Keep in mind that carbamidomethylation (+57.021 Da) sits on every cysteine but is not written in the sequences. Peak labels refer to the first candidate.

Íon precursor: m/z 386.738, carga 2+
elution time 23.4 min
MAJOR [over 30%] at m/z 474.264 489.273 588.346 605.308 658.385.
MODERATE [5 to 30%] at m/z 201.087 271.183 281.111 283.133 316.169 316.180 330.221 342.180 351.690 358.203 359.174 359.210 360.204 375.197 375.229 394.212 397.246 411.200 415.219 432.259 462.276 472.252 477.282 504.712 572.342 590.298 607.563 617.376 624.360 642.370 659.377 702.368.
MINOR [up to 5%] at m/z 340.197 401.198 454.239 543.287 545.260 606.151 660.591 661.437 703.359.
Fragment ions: y(3) +SLR = 375.229, y(4) +G = 432.259, y(5) +G = 489.273, y(6) +V = 588.346, y(7) +A = 659.377, y(3)-NH3 = 358.203, y(4)-NH3 = 415.219, y(5)-NH3 = 472.252
Ranking:
1) IAVGGSLR | 99%
Explained intensity: 39% | Bonds covered: 5 of 7 | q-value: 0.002 | From protein: TonB-dependent receptor (CCNA_03249, A0A0H3CBW4) | Residues: 523-530 | Neutral mass: 771.461 Da | Order not shown by the fragments: S6-R8

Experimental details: Organism: Caulobacter vibrioides NA1000. Sample conditions: strain: NA1000; material: whole cells. The enzyme used for digestion was trypsin. Measured on timsTOF Pro.